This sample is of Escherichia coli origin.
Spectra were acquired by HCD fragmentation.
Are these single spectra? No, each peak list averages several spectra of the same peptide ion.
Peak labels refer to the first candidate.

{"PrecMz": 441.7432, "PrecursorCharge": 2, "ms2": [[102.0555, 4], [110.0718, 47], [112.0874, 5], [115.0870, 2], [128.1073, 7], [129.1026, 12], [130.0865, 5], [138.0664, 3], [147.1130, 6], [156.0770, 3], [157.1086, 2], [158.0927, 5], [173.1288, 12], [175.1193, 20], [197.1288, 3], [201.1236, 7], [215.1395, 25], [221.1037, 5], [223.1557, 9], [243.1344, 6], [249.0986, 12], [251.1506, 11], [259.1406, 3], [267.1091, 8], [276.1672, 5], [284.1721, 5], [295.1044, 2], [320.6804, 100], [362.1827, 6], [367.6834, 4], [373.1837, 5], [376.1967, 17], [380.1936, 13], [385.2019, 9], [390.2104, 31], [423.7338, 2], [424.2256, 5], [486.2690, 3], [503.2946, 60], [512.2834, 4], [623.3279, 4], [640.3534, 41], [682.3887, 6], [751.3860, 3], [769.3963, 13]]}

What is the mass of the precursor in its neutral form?
By the relation M = (m/z − 1.00728) × 2, M is 881.472 Da.

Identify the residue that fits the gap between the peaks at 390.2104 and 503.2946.
Observed difference: 113.0842. Matching residue: leucine or isoleucine (L/I). Residue mass: 113.0841.

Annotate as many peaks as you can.
175.1193 y1 +R
276.1672 y2 +T
390.2104 y3 +N
503.2946 y4 +L
640.3534 y5 +H
320.6804 y5(2+)
769.3963 y6 +E
385.2019 y6(2+)
243.1344 b2 +LE
380.1936 b3 +H
157.1086 y1-H2O
158.0927 y1-NH3
259.1406 y2-NH3
373.1837 y3-NH3
486.2690 y4-NH3
623.3279 y5-NH3
751.3860 y6-H2O
376.1967 y6-H2O(2+)
362.1827 b3-H2O
215.1395 a2
223.1557 internal HL-CO
249.0986 internal EH-H2O
251.1506 internal HL
267.1091 internal EH
102.0555 immonium E
110.0718 immonium H
112.0874 immonium R-NH3

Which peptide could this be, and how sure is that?
LEHLNTR, probability 99%

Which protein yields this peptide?
UDP-4-amino-4-deoxy-L-arabinose--oxoglutarate aminotransferase (arnB, P77690), residues 259 to 265.

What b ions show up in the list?
b2 and b3.

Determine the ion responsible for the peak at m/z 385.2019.
Identity of m/z 385.2019: y6(2+) - the last 6 residues (EHLNTR), charge 2+.

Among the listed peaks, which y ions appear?
y1, y2, y3, y4, y5 and y6.